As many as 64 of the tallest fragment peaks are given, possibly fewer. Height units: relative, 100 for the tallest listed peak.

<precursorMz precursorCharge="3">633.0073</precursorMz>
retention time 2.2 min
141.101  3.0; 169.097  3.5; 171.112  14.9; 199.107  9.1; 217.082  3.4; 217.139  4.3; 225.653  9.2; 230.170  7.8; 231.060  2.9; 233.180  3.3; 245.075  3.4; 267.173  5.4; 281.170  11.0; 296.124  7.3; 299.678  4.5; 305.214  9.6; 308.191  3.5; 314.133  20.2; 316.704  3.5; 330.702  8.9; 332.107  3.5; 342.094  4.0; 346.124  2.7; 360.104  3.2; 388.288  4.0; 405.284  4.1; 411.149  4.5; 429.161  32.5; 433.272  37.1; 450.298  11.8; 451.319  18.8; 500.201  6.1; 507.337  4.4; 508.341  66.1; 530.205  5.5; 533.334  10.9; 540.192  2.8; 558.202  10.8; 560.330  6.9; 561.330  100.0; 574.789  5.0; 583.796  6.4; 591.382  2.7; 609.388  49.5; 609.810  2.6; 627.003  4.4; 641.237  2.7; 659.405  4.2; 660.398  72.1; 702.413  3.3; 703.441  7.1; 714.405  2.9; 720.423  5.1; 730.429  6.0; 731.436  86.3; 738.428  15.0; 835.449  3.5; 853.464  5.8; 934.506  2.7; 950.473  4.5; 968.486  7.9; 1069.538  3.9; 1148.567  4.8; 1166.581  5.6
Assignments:
y1 +K[TMTpro]: 451.319
y2 +G: 508.341
y3 +T: 609.388
y4 +E: 738.428
y5 +D: 853.464
y6 +D: 968.486
y7 +T: 1069.538
y8 +P: 1166.581
y8^2: 583.796
b1 +[TMTpro]-Q: 433.272
b2 +Q: 561.330
b3 +V: 660.398
b4 +A: 731.436
y3-18: 591.382
y4-18: 720.423
y5-18: 835.449
y6-18: 950.473
y8-18: 1148.567
y8-18^2: 574.789
b4-17: 714.405
a2: 533.334
a4: 703.441
precursor-18^3: 627.003
internal AP-28: 141.101
internal AP: 169.097
internal VA: 171.112
internal PT: 199.107
internal TD: 217.082
internal DD: 231.060
internal DE: 245.075
internal PTD-18: 296.124
internal PTD: 314.133
internal TDD: 332.107
internal DDE-18: 342.094
internal DET: 346.124
internal DDE: 360.104
internal PTDD: 429.161
internal PTDDE: 558.202
whole tag: 305.214
Putative peptide: [TMTpro]-QQVAPTDDETGK[TMTpro] 99%
Modifications: a TMTpro tag on the N-terminus and a TMTpro tag on K12
Calculated mass: 1896.0086 Da
Mass error: -4.5 ppm
Explained intensity: 83%
Cleavages seen: 11 of 11
Protein: Spectrin alpha chain, non-erythrocytic 1 (SPTAN1, Q13813)
Residues: 958-969
Taxon: Homo sapiens
Neutral mass: 1896.000 Da

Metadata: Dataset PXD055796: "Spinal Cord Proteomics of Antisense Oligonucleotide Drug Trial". Organism of origin: Homo sapiens. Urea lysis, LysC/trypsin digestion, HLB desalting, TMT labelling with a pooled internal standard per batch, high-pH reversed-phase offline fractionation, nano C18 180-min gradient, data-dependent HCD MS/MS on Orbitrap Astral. Digestion was done with trypsin. The fragmentation method was HCD, and the measurements were made on Orbitrap Astral.